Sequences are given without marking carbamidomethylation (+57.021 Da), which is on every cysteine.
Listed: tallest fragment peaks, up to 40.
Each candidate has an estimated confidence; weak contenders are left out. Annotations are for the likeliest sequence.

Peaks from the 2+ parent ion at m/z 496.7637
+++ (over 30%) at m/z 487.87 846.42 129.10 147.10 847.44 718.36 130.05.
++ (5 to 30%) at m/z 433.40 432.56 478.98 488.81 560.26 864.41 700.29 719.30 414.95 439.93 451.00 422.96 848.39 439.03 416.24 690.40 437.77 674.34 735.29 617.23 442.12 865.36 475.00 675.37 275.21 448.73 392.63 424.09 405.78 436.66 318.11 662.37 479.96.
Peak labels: none made
Peptide matches: unknown
Observed mass: 991.513 Da

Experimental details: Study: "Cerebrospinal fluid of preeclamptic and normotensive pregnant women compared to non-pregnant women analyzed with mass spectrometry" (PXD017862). Origin (species): Homo sapiens. Sample conditions: material: cerebrospinal fluid. The digesting enzyme was trypsin. Instrument: Orbitrap Fusion Lumos; fragmentation: HCD. Low-resolution MS/MS; allow 0.5 m/z on fragment masses.